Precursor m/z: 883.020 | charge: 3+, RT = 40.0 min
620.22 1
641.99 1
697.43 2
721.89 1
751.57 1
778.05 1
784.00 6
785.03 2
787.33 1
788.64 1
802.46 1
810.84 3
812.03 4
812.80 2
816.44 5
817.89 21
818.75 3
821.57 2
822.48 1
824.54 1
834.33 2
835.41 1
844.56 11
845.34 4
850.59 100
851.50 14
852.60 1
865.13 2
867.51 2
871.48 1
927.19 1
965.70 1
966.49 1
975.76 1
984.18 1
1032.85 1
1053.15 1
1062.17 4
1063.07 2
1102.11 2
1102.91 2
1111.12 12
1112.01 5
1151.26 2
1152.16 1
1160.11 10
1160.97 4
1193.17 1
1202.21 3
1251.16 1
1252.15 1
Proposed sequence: AEKPSALNS(+79.97)EEETHEQS(+79.97)TEQDK
How sure: tentative
Other contenders: AEKPSALNSEEET(+79.97)HEQS(+79.97)TEQDK (speculative); AEKPSALNS(+79.97)EEETHEQST(+79.97)EQDK (speculative); AEKPS(+79.97)ALNSEEETHEQS(+79.97)TEQDK (speculative)
The site of the modification is ambiguous.
Taxon: Mus musculus | Neutral mass: 2646.038 Da
Ions assigned, taking the likeliest candidate: 816.44 (y20^3); 817.89 (b15-H3PO4^2); 850.59 (parent-H3PO4^3); 1111.12 (y19-H3PO4^2); 1160.11 (y19^2); 1202.21 (b21-H3PO4^2)

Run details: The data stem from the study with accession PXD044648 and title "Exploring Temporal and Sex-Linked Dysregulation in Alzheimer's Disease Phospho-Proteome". Sample organism: Mus musculus. Sample conditions: material: hippocampus; time: 9 months of age; extract: TiO2-enriched phosphopeptides. The peptides come from proteins digested with trypsin. Instrument: LTQ Orbitrap Elite (fragmentation by CID). Fragment masses are of low resolution, good to about 0.5 m/z.